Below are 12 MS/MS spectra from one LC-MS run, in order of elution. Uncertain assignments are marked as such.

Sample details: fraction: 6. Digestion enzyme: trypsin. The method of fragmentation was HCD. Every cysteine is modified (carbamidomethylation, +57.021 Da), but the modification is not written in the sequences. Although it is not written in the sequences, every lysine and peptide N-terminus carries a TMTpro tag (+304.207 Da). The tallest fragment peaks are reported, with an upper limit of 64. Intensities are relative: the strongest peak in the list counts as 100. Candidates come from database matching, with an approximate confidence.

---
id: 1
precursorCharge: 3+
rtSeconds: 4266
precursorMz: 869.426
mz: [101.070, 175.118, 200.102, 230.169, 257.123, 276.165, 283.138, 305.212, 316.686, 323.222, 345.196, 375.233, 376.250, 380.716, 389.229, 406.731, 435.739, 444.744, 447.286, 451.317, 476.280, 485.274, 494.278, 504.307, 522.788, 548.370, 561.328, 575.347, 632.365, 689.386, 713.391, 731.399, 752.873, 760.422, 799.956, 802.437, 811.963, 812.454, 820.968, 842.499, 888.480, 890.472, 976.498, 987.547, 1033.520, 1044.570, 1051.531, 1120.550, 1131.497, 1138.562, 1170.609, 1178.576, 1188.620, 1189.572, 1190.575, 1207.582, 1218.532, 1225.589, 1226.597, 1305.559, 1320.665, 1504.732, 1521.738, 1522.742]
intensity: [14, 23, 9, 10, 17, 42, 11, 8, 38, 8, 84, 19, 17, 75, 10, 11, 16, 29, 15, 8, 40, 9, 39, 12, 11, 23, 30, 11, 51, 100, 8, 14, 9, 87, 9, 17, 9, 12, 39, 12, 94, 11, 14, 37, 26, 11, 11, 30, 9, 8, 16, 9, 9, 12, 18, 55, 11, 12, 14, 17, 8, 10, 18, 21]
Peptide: AAGGAGAQVGGSISSGSSASS(ph)VTVTR
Probability correct: 0.50
Also possible: AAGGAGAQVGGSISSGSSAS(ph)SVTVTR [0.45]
The peaks do not settle the modification site.
What each peak is, assuming the first:
689.386 → b6
888.480 → b8
760.422 → b7
1207.582 → y13-H3PO4
632.365 → b5
276.165 → y2
476.280 → y4
987.547 → b9
561.328 → b4
1120.550 → y12-H3PO4
1033.520 → y11-H3PO4
175.118 → y1
1522.742 → y17-H3PO4 13C
375.233 → y3
1521.738 → y17-H3PO4
376.250 → b1
257.123 → int. GAQ
802.437 → y8-H3PO4
1305.559 → y13
1170.609 → b12-H2O
447.286 → b2
976.498 → y10-H3PO4
731.399 → y7-H3PO4
101.070 → imm(Q)
504.307 → b3
1044.570 → b10
575.347 → y5
1218.532 → y12
1131.497 → y11
1188.620 → b12
200.102 → int. AQ
305.212 → whole tag
1320.665 → y14-H3PO4

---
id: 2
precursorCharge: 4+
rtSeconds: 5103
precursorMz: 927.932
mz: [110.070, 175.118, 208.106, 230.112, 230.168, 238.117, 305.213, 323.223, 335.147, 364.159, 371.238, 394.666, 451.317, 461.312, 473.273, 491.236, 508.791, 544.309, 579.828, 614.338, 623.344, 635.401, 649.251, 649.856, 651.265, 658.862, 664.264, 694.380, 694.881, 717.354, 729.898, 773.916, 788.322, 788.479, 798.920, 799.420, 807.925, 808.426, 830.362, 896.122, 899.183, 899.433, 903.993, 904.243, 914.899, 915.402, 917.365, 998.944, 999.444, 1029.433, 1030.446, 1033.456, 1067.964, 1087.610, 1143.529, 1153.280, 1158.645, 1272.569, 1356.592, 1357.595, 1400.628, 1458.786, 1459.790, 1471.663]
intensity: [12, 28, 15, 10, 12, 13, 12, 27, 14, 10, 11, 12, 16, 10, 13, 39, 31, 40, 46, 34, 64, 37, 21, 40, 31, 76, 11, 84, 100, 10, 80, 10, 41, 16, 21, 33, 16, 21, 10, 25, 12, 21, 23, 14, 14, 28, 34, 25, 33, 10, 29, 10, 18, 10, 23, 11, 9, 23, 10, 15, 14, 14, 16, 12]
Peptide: RPAASSAAAASAAASS(ph)PAGGGGEAQELLEHCGVCR
Probability correct: 0.98
Theoretical neutral mass: 3707.7106 Da
Share of listed intensity explained: 73%
What each peak is:
694.881 → b13++ 13C
694.380 → b13++
729.898 → b14++
658.862 → b12++
623.344 → b11++
579.828 → b10++
788.322 → y6
649.856 → b12-H2O++
544.309 → b9++
491.236 → y4
917.365 → y7
614.338 → b11-H2O++
999.444 → y19++ 13C
651.265 → y5
508.791 → b8++
1030.446 → y8
175.118 → y1
915.402 → y17++ 13C
998.944 → y19++
1272.569 → y10
1143.529 → y9
808.426 → b16-H3PO4++ 13C
1459.790 → b14 13C
807.925 → b16-H3PO4++
335.147 → y2
914.899 → y17++
1458.786 → b14
1400.628 → y11
473.273 → b7++
1471.663 → y12
305.213 → whole tag
110.070 → imm(H)
394.666 → y6++
461.312 → b1
230.112 → int. AAS
1087.610 → b9
1033.456 → y20-H3PO4++
1158.645 → b10

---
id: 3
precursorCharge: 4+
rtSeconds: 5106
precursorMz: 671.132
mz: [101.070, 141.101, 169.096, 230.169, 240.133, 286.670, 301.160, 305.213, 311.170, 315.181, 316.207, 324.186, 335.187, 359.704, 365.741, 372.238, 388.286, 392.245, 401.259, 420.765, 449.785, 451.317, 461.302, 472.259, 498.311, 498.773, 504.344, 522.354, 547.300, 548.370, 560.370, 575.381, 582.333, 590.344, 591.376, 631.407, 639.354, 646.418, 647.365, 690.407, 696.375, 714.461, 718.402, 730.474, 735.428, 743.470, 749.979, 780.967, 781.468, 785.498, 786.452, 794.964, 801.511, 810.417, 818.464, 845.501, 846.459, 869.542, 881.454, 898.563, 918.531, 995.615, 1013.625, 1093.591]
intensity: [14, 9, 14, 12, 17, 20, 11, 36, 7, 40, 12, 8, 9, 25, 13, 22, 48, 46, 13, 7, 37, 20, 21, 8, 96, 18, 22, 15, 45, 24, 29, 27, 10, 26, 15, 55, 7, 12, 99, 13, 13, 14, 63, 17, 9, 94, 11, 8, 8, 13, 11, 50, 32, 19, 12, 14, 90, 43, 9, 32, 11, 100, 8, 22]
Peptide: SPTGAQPAAAKPPPLS(ph)AK
Probability correct: 0.98
Theoretical neutral mass: 2680.5135 Da
Share of listed intensity explained: 72%
What each peak is:
995.615 → y7-H3PO4
647.365 → b4
498.311 → y7-H3PO4++
743.470 → int. PAAAK
846.459 → b6
718.402 → b5
794.964 → b11++
392.245 → b1
547.300 → y7++
869.542 → y12-H3PO4++
449.785 → y6-H3PO4++
305.213 → whole tag
801.511 → y5-H3PO4
898.563 → y6-H3PO4
575.381 → int. AAK
590.344 → b3
1093.591 → y7
504.344 → y2-H2O
461.302 → a2
451.317 → y1
498.773 → y6++
240.133 → int. PAA
522.354 → y2
591.376 → y3-H3PO4
101.070 → imm(Q)
169.096 → int. PA
714.461 → y8-H3PO4++
690.407 → a5
785.498 → y10-H3PO4++
401.259 → y5-H3PO4++
646.418 → int. AAAK
818.464 → a6
918.531 → y12++
786.452 → b11-NH3++
749.979 → y9-H3PO4++
141.101 → int. PA-CO
311.170 → int. PAAA

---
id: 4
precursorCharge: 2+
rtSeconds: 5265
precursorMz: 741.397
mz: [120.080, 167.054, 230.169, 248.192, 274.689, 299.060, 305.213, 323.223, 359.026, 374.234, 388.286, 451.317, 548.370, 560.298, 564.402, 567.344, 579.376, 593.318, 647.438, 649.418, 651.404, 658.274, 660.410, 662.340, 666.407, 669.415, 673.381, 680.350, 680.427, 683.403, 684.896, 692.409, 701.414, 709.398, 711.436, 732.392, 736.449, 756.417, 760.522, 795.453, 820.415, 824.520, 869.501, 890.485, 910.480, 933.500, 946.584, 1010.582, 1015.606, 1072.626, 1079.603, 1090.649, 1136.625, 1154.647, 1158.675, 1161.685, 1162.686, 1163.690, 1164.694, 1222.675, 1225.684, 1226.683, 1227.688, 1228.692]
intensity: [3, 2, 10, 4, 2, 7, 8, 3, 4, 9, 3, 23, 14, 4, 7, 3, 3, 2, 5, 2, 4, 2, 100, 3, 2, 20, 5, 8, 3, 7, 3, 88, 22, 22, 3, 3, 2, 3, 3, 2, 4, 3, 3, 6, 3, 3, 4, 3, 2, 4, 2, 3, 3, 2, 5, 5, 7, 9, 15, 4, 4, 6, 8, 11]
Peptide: S(ph)GELM(ox)IK
Probability correct: 0.90
Theoretical neutral mass: 1480.7858 Da
Share of listed intensity explained: 35%
What each peak is:
692.409 → parent-H3PO4++
451.317 → y1
709.398 → parent-CH4SO++
305.213 → whole tag
564.402 → y2
647.438 → y3-CH4SO
673.381 → b4-H3PO4
560.298 → b3-H3PO4
946.584 → y6-CH4SO
820.415 → b5-H3PO4
711.436 → y3
732.392 → parent-H2O++
1010.582 → y6
760.522 → y4-CH4SO
824.520 → y4
933.500 → b6-H3PO4
658.274 → b3

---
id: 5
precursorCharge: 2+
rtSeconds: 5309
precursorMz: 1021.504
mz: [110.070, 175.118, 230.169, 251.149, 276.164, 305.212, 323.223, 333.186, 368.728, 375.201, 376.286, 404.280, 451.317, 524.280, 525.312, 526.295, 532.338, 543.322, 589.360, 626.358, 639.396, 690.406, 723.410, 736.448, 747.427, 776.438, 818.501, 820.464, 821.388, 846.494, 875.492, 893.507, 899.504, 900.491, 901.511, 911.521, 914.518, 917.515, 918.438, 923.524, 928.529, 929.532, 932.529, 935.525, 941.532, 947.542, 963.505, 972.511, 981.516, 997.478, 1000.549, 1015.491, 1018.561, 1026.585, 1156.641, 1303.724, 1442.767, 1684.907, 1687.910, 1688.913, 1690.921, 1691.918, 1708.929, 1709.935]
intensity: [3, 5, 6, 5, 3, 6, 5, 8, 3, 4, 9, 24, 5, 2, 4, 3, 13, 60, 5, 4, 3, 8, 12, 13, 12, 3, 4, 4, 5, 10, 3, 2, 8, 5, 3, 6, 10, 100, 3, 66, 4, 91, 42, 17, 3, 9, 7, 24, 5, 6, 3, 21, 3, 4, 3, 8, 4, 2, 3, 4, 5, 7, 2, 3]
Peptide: VQGTGVT(ph)PPPT(ph)PLGTR
Probability correct: 0.99
Theoretical neutral mass: 2040.9971 Da
Share of listed intensity explained: 61%
What each peak is:
917.515 → y9-H3PO4
929.532 → b7-H3PO4
543.322 → y5
404.280 → b1
972.511 → parent-H3PO4++
1015.491 → y9
532.338 → b2
723.410 → y7-H3PO4
747.427 → b5
846.494 → b6
376.286 → a1
333.186 → y3
690.406 → b4
305.212 → whole tag
997.478 → y9-H2O
589.360 → b3
821.388 → y7
175.118 → y1
1026.585 → b8-H3PO4
820.464 → y8-H3PO4
818.501 → a6
626.358 → y6-H3PO4
525.312 → y5-H2O
526.295 → y5-NH3
276.164 → y2
918.438 → y8

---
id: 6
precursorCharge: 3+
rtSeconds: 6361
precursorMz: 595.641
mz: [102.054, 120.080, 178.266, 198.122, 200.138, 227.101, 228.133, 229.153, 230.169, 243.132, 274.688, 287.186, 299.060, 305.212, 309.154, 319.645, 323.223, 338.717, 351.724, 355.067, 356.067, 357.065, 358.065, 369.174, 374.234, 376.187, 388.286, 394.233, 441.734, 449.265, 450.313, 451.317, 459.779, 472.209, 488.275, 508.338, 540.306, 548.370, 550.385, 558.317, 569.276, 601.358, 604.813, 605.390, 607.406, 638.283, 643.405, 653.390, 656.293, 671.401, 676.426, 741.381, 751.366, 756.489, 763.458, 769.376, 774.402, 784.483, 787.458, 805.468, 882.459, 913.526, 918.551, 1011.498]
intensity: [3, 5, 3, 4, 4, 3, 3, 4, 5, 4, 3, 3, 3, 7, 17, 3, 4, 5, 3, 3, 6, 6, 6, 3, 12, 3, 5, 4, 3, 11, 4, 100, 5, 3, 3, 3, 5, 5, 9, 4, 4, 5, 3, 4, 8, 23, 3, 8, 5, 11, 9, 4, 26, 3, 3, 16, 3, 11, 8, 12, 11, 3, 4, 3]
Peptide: S(ph)PSLLQ(deam)S(ph)GVK
Probability correct: 0.90
Theoretical neutral mass: 1783.9019 Da
Share of listed intensity explained: 60%
What each peak is:
451.317 → y1
751.366 → b4-H2O
638.283 → b3-H2O
769.376 → b4
805.468 → y5-H3PO4
671.401 → b4-H3PO4
882.459 → b5
784.483 → b5-H3PO4
676.426 → y4-H3PO4
550.385 → y2
607.406 → y3
305.212 → whole tag
338.717 → y4-H3PO4++
656.293 → b3
459.779 → y6-H3PO4++
243.132 → int. LQ(deam)
918.551 → y6-H3PO4
558.317 → b3-H3PO4
741.381 → a4
913.526 → b6-H3PO4
472.209 → b1
774.402 → y4
1011.498 → b6

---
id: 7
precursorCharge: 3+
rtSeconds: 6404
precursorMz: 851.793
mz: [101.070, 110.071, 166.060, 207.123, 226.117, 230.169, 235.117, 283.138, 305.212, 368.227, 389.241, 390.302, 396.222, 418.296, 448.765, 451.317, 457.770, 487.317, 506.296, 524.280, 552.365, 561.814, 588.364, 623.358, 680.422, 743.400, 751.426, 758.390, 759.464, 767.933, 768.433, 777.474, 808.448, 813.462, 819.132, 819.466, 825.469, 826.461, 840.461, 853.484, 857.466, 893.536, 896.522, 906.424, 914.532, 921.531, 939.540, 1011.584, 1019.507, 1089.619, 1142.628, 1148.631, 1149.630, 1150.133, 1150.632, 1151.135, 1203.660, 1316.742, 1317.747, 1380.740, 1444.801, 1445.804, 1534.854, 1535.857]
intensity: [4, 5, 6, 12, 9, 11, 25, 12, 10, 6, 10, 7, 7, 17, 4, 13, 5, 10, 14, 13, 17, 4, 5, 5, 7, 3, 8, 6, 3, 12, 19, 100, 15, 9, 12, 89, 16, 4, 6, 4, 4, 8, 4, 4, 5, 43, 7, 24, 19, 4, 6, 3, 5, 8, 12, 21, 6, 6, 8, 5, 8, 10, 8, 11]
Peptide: IS(ph)TYGLPAGGIQPHPQTK
Probability correct: 0.80
Also possible: IST(ph)YGLPAGGIQPHPQTK [0.20]
The peaks do not settle the modification site.
What each peak is, assuming the first:
777.474 → y4
921.531 → b6-H3PO4
235.117 → int. PH
1011.584 → y6
768.433 → y12++ 13C
1019.507 → b6
552.365 → y2
418.296 → b1
808.448 → b5-H3PO4
506.296 → y6++
451.317 → y1
524.280 → int. PAGGIQ
767.933 → y12++
207.123 → int. PH-CO
283.138 → int. PAGG
819.132 → parent-H3PO4+++
1535.857 → y12 13C
389.241 → y4++
1445.804 → b12-H3PO4 13C
487.317 → b2-H3PO4
305.212 → whole tag
226.117 → int. QP
1534.854 → y12
751.426 → b4-H3PO4
1317.747 → b11-H3PO4 13C
1444.801 → b12-H3PO4
396.222 → int. GIQP
390.302 → a1
680.422 → y3
1316.742 → b11-H3PO4
1203.660 → b10-H3PO4
588.364 → b3-H3PO4
110.071 → imm(H)
914.532 → y5
457.770 → y5++
561.814 → y7-NH3++
1089.619 → b8-H3PO4
906.424 → b5
896.522 → y5-H2O
101.070 → imm(Q)
448.765 → y5-H2O++
759.464 → y4-H2O

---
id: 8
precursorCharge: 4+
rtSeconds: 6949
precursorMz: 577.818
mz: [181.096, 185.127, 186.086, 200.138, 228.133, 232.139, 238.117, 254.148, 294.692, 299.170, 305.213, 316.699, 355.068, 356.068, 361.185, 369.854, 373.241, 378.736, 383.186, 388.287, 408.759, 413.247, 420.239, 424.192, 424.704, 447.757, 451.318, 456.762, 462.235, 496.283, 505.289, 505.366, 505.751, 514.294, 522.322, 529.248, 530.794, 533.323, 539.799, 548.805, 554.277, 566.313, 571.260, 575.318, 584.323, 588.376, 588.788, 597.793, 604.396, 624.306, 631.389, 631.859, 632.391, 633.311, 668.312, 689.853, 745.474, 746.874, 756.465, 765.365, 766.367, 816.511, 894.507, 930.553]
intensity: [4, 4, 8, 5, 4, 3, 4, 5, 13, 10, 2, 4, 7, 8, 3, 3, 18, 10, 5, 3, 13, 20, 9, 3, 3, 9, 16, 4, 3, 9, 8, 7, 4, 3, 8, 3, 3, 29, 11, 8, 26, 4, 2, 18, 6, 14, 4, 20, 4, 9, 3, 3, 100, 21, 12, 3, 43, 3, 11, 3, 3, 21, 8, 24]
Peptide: DLVLANLASPSS(ph)PAHK
Probability correct: 0.98
Theoretical neutral mass: 2307.2485 Da
Share of listed intensity explained: 71%
What each peak is:
632.391 → b3
745.474 → b4
533.323 → b2
554.277 → y7++
930.553 → b6
633.311 → y9++
816.511 → b5
413.247 → y5-H3PO4++
597.793 → y8++
451.318 → y1
588.376 → y2
294.692 → y2++
756.465 → y4
299.170 → int. LAN
378.736 → y4++
624.306 → y9-H2O++
420.239 → b1
505.289 → y7-H3PO4++
548.805 → y8-H3PO4++
186.086 → int. AN
584.323 → y9-H3PO4++
200.138 → int. NL-CO
604.396 → a3
228.133 → int. NL
185.127 → int. LA
588.788 → y8-H2O++
456.762 → y6-H3PO4++
505.751 → y6++
689.853 → y10++
462.235 → y5++
746.874 → y11++
369.854 → y7+++
305.213 → whole tag

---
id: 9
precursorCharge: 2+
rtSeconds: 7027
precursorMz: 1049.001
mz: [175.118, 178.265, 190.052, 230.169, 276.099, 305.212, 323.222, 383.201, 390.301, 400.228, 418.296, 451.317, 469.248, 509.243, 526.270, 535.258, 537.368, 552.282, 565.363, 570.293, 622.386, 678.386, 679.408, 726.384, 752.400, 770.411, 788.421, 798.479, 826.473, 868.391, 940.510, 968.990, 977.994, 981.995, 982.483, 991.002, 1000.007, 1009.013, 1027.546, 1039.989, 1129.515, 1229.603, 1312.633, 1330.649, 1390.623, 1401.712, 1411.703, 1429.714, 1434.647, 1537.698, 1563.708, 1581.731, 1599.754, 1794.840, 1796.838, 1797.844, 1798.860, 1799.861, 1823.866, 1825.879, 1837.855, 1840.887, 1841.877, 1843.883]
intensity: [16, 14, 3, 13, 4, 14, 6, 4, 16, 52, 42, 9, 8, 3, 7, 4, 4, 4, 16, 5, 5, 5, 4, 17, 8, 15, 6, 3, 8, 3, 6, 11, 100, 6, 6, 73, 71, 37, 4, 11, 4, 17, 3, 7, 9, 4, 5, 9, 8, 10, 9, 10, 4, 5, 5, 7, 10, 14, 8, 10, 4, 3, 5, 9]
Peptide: LFGGFNSSDTVTS(ph)PQR
Probability correct: 0.99
Theoretical neutral mass: 2095.9900 Da
Share of listed intensity explained: 45%
What each peak is:
1000.007 → parent-H3PO4++
400.228 → y3
418.296 → b1
1229.603 → b9
565.363 → b2
390.301 → a1
175.118 → y1
770.411 → y7-H3PO4
305.212 → whole tag
1039.989 → parent-H2O++
1581.731 → y15-H3PO4
1429.714 → b11
826.473 → b5
469.248 → y4-H3PO4
1434.647 → y14-H3PO4
1330.649 → b10
940.510 → b6
570.293 → y5-H3PO4
622.386 → b3
1411.703 → b11-H2O
383.201 → y3-NH3
1027.546 → b7
537.368 → a2
679.408 → b4
798.479 → a5
868.391 → y7
1312.633 → b10-H2O

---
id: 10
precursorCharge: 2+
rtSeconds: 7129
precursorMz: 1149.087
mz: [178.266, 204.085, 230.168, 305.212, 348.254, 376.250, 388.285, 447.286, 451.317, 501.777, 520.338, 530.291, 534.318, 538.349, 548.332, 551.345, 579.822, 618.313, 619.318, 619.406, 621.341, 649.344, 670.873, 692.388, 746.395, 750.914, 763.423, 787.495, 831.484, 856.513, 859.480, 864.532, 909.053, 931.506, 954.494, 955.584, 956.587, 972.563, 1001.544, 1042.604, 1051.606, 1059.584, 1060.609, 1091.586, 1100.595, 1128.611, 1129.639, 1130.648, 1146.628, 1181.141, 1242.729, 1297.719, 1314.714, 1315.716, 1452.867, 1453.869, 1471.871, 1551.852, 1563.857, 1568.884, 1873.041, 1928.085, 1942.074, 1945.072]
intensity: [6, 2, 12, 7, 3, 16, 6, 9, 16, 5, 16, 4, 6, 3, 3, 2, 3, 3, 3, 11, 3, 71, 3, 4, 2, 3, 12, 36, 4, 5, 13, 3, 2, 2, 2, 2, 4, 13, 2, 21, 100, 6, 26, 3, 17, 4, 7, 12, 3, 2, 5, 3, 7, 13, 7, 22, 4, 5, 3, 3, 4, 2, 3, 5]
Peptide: AASDPLLSSVS(ph)PAVS(ph)K
Probability correct: 0.98
Theoretical neutral mass: 2296.1614 Da
Share of listed intensity explained: 40%
What each peak is:
649.344 → b4
787.495 → y5-H3PO4
451.317 → y1
376.250 → b1
520.338 → y2-H3PO4
859.480 → b6
972.563 → b7
619.406 → y3-H3PO4
447.286 → b2
305.212 → whole tag
1314.714 → b11-H3PO4
534.318 → b3
831.484 → a6
1128.611 → b9-H2O
1146.628 → b9
348.254 → a1
618.313 → y2
954.494 → y6-H3PO4
746.395 → b5

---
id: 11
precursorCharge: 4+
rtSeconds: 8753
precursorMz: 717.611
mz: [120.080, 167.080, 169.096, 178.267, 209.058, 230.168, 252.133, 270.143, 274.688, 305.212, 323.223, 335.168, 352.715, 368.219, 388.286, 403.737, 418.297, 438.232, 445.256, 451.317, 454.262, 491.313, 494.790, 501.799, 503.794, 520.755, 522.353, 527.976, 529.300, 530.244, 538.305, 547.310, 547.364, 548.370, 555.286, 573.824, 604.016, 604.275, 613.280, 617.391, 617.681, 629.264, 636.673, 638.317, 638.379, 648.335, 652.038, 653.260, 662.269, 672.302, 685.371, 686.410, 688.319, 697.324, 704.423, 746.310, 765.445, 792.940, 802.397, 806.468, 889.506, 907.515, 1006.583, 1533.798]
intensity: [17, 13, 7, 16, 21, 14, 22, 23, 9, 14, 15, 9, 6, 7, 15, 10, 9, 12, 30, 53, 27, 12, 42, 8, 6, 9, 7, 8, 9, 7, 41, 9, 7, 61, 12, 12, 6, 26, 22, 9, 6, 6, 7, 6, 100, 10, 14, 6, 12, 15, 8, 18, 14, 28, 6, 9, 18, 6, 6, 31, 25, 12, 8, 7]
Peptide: SVFPATVSAVLPAPS(ph)PCSS(ph)PK
Probability correct: 0.90
Also possible: SVFPATVSAVLPAPS(ph)PCS(ph)SPK [0.05]
The peaks do not settle the modification site.
Theoretical neutral mass: 2866.4238 Da
Share of listed intensity explained: 49%
What each peak is, assuming the first:
638.379 → b3
548.370 → y2
451.317 → y1
806.468 → b5
697.324 → y10-H3PO4++
889.506 → b6-H2O
270.143 → int. PAT
252.133 → int. PAT-H2O
613.280 → y8-H3PO4++
120.080 → imm(F)
305.212 → whole tag
907.515 → b6
491.313 → b2
662.269 → y8++
746.310 → y10++
617.391 → y3-H3PO4
274.688 → y2++
1006.583 → b7
530.244 → y6++
169.096 → int. PA
802.397 → y4
352.715 → y4-H3PO4++
704.423 → y4-H3PO4
653.260 → y8-H2O++

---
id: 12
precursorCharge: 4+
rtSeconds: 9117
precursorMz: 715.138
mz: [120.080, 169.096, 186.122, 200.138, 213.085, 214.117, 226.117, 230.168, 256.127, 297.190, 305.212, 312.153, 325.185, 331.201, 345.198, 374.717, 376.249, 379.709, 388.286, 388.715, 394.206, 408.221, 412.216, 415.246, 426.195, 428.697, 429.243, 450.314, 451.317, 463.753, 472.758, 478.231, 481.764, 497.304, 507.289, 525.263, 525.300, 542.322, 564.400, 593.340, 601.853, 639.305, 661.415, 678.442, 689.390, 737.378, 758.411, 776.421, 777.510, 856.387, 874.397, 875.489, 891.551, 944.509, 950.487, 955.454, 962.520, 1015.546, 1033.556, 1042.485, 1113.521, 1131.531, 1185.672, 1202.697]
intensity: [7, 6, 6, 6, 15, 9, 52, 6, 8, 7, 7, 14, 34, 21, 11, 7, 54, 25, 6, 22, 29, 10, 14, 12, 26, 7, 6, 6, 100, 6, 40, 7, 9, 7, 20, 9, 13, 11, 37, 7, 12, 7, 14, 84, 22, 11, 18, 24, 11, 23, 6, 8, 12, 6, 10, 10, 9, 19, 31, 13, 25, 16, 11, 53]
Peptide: APS(ph)FSVSAPQVSIPDVNVNLK
Probability correct: 0.98
Theoretical neutral mass: 2856.5284 Da
Share of listed intensity explained: 71%
What each peak is:
451.317 → y1
678.442 → y3
376.249 → b1
1202.697 → y8
226.117 → int. PQ
564.400 → y2
325.185 → int. PQV
1033.556 → b8-H3PO4
426.195 → int. PDVN
1113.521 → b8-H2O
776.421 → b5-H3PO4
856.387 → b5-H2O
689.390 → b4-H3PO4
1131.531 → b8
213.085 → int. PD
661.415 → y3-NH3
412.216 → int. PQVS
312.153 → int. PDV
525.300 → int. PQVSI
1042.485 → b7-H2O
601.853 → y8++
891.551 → y5
777.510 → y4
1185.672 → y8-NH3
542.322 → b3-H3PO4
955.454 → b6-H2O
525.263 → int. PDVNV
214.117 → int. VN
962.520 → b7-H3PO4
875.489 → b6-H3PO4
256.127 → int. SAP
639.305 → int. PDVNVN
593.340 → y8-NH3++
305.212 → whole tag
120.080 → imm(F)
874.397 → b5
186.122 → int. VN-CO
169.096 → int. AP